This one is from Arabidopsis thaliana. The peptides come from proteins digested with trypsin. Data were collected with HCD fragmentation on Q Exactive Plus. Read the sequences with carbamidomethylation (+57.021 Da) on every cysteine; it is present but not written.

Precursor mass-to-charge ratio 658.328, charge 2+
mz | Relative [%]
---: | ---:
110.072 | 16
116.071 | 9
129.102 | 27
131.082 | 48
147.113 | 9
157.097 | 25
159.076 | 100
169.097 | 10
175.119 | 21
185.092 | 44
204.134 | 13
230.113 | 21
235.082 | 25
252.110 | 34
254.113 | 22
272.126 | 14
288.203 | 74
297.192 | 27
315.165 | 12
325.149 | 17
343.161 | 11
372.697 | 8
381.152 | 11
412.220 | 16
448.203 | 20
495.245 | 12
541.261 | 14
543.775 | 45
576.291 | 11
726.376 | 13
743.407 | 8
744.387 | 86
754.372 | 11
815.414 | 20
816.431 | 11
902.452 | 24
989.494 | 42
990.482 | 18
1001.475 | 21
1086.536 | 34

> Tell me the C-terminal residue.
Lysine [K].

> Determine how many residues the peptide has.
It has 14 residues.

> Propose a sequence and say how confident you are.
1) SAAPSSAPAKDEGK - confident

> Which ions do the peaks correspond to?
ion	m/z
y1	147.11
y2	204.13
y4	448.20
y5	576.29
y7	744.39
y7 2+	372.70
y8	815.41
y9	902.45
y10	989.49
y10 2+	495.25
y11	1086.54
y11 2+	543.78
b2	159.08
b3	230.11
y1-H2O	129.10
y3-H2O	315.17
y7-H2O	726.38
a2	131.08
int(PS-CO)	157.10
int(AP)	169.10
int(PS)	185.09
int(PSS-H2O)	254.11
int(PSS)	272.13
int(PAK)	297.19
int(APSS)	343.16
int(PAKD)	412.22
int(PAKDE)	541.26

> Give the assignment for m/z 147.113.
m/z: 147.113 | Ion: y1 | Description: the last residue (K), charge 1+

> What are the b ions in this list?
b2 and b3.

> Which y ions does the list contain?
y1, y2, y4, y5, y7, y8, y9, y10 and y11.